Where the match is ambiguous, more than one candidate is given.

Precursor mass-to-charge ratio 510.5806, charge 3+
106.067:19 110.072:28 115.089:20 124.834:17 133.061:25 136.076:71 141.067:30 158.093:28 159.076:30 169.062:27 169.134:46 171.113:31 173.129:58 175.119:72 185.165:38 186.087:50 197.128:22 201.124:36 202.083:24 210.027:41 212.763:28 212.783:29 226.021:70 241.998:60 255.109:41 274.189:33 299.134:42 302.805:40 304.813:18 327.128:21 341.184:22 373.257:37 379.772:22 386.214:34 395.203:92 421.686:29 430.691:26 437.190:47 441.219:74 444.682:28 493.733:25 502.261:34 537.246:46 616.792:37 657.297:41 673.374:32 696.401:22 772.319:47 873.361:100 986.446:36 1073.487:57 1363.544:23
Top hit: ANSALSLTDTDHER
Confidence: strong, 90%
Lower-ranked matches: nothing close
Modified residues: none
Formula: C61H100N20O26
Calculated mass: 1528.7118 Da
Precursor error: +5.4 ppm
Matched intensity: 37%
Bonds covered: 8 of 13
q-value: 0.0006
Stretches of unproven order: A1-N2, S3-L5, T10-D11, H12-E13
Fragment annotation:
ion	m/z
imm. H	110.072
a2+	158.093
b2-NH3+	169.062
y1+	175.119
b2+	186.087
b3-H2O+	255.109
b4-NH3+	327.128
y7++	437.190
y3+	441.219
y8++	493.733
y9++	537.246
y5+	657.297
y6+	772.319
y7+	873.361
y8+	986.446
y9+	1073.487

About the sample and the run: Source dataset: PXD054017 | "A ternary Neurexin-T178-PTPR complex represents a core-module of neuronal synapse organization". The study's record names Mus musculus and Rattus norvegicus. Conditions of this sample: genotype: T178B knockdown (shRNA); treatment: affinity purification with anti-PTPRS; method: Q Exactive HF-X, HCD top25. Digestion was done with trypsin.